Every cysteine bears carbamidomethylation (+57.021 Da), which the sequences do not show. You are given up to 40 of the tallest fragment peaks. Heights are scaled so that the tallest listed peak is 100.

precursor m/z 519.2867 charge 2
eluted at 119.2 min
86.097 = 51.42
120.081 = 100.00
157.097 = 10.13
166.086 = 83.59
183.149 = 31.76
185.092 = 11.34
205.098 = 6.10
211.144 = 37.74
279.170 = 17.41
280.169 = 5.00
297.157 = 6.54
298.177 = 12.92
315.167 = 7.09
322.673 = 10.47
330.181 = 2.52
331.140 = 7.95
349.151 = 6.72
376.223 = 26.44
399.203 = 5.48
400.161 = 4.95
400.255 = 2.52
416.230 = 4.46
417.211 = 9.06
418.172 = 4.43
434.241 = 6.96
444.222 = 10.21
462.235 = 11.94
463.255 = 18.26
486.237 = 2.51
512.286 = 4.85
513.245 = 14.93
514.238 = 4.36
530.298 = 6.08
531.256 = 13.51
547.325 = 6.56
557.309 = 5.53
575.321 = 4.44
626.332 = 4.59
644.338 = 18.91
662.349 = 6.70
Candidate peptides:
#1 FGGSLLSPLF 0.99
Modifications: none
Chemical formula: C51H76N10O13
Precursor mass error: -0.5 ppm
Bond coverage: 7 of 9
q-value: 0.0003
Neutral mass: 1036.559 Da
Order taken from the database: F1-G2, G3-S4
Fragment matches:
immonium L/I	86.097
immonium F	120.081
internal SP-CO	157.097
y1	166.086
internal PL-CO	183.149
internal SP	185.092
b2	205.098
internal PL	211.144
y2	279.170
internal LSP	298.177
internal GGSL	315.167
b4-H2O	331.140
b4	349.151
y3	376.223
a5	434.241
b5-H2O	444.222
b5	462.235
y4	463.255
a6	547.325
b6-H2O	557.309
b6	575.321
b7-H2O	644.338
b7	662.349

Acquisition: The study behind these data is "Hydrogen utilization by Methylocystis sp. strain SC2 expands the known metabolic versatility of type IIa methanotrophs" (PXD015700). Taxonomy: Methylocystis hydrogenophila. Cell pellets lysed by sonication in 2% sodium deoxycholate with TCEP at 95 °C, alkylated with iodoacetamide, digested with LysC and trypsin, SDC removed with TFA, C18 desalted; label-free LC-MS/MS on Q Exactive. Sample conditions: strain: SC2; material: cells. Peptides were generated by digestion with trypsin. Instrument used: Q Exactive.